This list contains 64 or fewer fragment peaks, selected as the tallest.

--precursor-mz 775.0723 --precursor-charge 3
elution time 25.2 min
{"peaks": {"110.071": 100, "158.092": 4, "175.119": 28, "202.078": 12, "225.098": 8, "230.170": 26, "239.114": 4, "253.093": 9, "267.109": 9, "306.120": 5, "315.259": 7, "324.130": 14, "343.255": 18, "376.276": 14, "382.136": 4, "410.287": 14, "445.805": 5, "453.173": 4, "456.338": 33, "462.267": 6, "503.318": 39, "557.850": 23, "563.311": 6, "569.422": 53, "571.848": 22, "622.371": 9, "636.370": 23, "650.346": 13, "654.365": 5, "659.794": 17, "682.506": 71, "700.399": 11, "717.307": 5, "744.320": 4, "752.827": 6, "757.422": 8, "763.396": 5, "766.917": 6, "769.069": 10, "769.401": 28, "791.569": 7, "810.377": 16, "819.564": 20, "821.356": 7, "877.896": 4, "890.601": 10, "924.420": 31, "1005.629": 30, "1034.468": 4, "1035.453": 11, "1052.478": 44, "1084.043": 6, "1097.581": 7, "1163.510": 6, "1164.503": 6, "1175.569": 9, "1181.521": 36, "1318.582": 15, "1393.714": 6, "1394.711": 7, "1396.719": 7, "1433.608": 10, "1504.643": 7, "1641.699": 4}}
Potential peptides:
* [TMT6plex]-LLILHADHEQNC[Carbamidomethyl]STSTVR (confidence 99%)
Mods: a TMT 6/10/11-plex tag on the N-terminus and carbamidomethylation on C12
Chemical formula: C95[13C]4H164N29[15N]O32S
Calculated mass: 2322.1953 Da
Share of listed intensity explained: 88%
Cleavages seen: 15 of 17
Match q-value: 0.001
Observed mass: 2322.195 Da
Order not shown by the fragments: S15-V17
Matched peaks:
175.12: y1 +R
462.27: y4 +STV
563.31: y5 +T
650.35: y6 +S
810.38: y7 +C[Carbamidomethyl]
924.42: y8 +N
1052.48: y9 +Q
1181.52: y10 +E
1318.58: y11 +H
659.79: y11^2
1433.61: y12 +D
717.31: y12^2
1504.64: y13 +A
752.83: y13^2
1641.70: y14 +H
821.36: y14^2
877.90: y15^2 +L
343.26: b1 +[TMT6plex]-L
456.34: b2 +L
569.42: b3 +I
682.51: b4 +L
819.56: b5 +H
410.29: b5^2
890.60: b6 +A
445.81: b6^2
1005.63: b7 +D
503.32: b7^2
571.85: b8^2 +H
636.37: b9^2 +E
700.40: b10^2 +Q
757.42: b11^2 +N
158.09: y1-NH3
1034.47: y9-H2O
1035.45: y9-NH3
1163.51: y10-H2O
1164.50: y10-NH3
744.32: y13-NH3^2
315.26: a1
791.57: a5
769.07: p-H2O^3
769.40: p-NH3^3
225.10: int DH-CO
239.11: int HE-CO
253.09: int DH
267.11: int HE
324.13: int HAD
382.14: int DHE
453.17: int ADHE
110.07: imm H
230.17: intact tag

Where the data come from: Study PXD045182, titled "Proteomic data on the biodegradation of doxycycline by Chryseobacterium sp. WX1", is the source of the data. Sample species: Chryseobacterium sp. P567. Conditions of this sample: strain: WX1; material: cells; time: 24 h; medium: doxycycline degradation medium. Protein cleavage by trypsin. Instrument used: Orbitrap Exploris 480. Fragmentation used: HCD.